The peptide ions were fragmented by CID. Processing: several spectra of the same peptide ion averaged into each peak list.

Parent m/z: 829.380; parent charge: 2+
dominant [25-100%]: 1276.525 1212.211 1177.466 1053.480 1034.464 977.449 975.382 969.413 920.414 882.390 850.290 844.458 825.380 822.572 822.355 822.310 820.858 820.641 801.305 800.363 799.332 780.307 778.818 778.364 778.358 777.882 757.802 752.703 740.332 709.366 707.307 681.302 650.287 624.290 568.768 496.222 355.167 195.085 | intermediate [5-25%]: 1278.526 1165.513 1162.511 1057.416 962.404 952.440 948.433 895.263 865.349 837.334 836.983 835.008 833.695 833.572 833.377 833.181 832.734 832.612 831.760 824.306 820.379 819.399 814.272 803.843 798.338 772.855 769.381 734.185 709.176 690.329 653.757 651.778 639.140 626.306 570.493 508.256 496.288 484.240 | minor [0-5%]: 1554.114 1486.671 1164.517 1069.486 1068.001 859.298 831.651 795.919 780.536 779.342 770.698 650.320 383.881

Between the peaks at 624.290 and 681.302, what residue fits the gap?
It works out to 57.012, which fits glycine (G) (residue mass 57.021).

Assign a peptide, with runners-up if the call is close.
LMNHGAGGSGSPMAQSR
Certainty: 99%
Also possible: nothing close

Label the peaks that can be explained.
m/z 496.22: b4
m/z 624.29: b6
m/z 650.29: y14++
m/z 681.30: b7
m/z 707.31: y15++
m/z 772.86: y16++
m/z 820.38: precursor-H2O++
m/z 820.86: precursor-NH3++
m/z 825.38: b9
m/z 833.38: y8
m/z 865.35: b10-NH3
m/z 882.39: b10
m/z 920.41: y9
m/z 969.41: b11
m/z 977.45: y10
m/z 1034.46: y11
m/z 1162.51: y13

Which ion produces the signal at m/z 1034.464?
For m/z 1034.464, the assignment is y11: the last 11 residues (GGSGSPMAQSR), charge 1+.

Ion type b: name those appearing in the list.
b4, b6, b7, b9, b10 and b11.

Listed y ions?
y8, y9, y10, y11, y13, y14, y15 and y16.